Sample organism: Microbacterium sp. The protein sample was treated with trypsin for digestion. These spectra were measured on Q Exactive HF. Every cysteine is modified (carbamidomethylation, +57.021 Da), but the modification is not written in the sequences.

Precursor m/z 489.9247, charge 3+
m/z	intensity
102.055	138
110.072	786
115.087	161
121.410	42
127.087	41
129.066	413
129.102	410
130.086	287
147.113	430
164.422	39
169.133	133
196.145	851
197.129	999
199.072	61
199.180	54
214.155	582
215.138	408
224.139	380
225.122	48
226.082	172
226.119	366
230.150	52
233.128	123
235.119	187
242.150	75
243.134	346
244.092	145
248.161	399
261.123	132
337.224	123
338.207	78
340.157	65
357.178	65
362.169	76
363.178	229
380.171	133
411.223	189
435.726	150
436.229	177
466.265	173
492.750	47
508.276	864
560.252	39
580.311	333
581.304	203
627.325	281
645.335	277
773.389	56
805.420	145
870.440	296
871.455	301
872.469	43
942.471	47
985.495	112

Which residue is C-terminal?
Lysine (K)

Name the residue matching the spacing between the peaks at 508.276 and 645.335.
A gap of 137.059 fits histidine (H), residue mass 137.059.

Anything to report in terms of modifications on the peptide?
No modifications to list.

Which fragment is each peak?
y1 +K = 147.113; y2 +T = 248.161; y3 +Y = 411.223; y4 +P = 508.276; y5 +H = 645.335; y6 +Q = 773.389; y7 +P = 870.440; y7^2+ = 435.726; y8^2+ +N = 492.750; b2 +QI = 242.150; y1-H2O = 129.102; y1-NH3 = 130.086; y2-H2O = 230.150; y5-H2O = 627.325; b2-H2O = 224.139; b2-NH3 = 225.122; b3-H2O = 337.224; b3-NH3 = 338.207; b4-H2O = 466.265; b5-H2O = 580.311; b7-H2O = 805.420; b8-H2O = 942.471; a2 = 214.155; internal LE-CO = 215.138; internal EN-H2O = 226.082; internal PQ = 226.119; internal PY-CO = 233.128; internal HP = 235.119; internal LE = 243.134; internal EN = 244.092; internal PY = 261.123; internal LEN = 357.178; internal PYT = 362.169; internal PQH = 363.178; Imm-E = 102.055; Imm-H = 110.072

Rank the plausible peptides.
QILENPQHPYTK [99%]

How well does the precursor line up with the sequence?
We calculate m/z 489.9245, so the error is +0.3 ppm.